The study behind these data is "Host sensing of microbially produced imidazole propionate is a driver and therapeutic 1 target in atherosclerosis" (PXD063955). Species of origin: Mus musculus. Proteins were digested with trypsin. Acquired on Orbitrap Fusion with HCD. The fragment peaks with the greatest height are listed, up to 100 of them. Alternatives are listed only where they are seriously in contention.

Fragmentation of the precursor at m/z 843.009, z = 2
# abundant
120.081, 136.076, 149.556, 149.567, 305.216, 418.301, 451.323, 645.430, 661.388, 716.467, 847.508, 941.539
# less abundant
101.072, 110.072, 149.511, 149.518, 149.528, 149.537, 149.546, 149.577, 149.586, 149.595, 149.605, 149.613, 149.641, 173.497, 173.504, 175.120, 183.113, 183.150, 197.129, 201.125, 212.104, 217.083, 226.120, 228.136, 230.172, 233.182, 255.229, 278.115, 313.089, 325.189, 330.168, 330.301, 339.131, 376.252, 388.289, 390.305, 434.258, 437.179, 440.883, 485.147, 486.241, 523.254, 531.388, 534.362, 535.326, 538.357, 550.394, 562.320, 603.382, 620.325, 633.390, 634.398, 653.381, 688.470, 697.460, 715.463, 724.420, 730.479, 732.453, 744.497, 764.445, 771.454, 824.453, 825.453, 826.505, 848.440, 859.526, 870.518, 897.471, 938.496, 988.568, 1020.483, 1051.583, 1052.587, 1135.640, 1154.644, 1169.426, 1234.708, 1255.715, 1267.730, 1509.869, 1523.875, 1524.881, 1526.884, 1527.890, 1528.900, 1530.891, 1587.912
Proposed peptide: (+304.21)-ILNVDEFVK(+304.21)
P(correct): 0.99
Modifications: a TMTpro tag on the N-terminus and a TMTpro tag on K9; Chemical formula: C66[13C]14H131N13[15N]4O21; Calculated mass: 1684.0057 Da; Backbone bonds with an ion: 8 of 8
Peak annotations:
| m/z | ion |
|---|---|
| 120.081 | F immonium |
| 305.216 | intact tag |
| 390.305 | a1 |
| 418.301 | b1 |
| 451.323 | y1 |
| 531.388 | b2 |
| 550.394 | y2 |
| 645.430 | b3 |
| 697.460 | y3 |
| 744.497 | b4 |
| 826.505 | y4 |
| 859.526 | b5 |
| 941.539 | y5 |
| 988.568 | b6 |
| 1135.640 | b7 |
| 1154.644 | y7 |
| 1234.708 | b8 |
| 1267.730 | y8 |